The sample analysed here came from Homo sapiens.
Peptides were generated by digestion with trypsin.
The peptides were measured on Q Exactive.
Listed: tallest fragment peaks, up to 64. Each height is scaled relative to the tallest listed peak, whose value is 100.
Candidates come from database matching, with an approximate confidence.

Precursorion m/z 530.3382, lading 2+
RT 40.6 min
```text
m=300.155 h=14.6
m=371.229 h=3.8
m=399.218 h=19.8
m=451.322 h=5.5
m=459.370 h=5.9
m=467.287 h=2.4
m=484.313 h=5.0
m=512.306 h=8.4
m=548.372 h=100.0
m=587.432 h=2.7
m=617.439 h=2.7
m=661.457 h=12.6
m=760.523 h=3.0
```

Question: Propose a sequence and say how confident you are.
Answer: {"AVEVLPK[TMTpro]": "95%"}

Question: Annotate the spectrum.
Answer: b3 (300.155), a4 (371.229), b4 (399.218), y1 (451.322), a5 (484.313), b5 (512.306), y2 (548.372), y3 (661.457), y4 (760.523)

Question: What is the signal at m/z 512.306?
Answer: Peak at m/z 512.306, assigned b5: the first 5 residues (AVEVL), charge 1+.

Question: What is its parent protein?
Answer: Gelsolin (GSN, P06396), residues 578 to 584.

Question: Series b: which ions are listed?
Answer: b3, b4 and b5.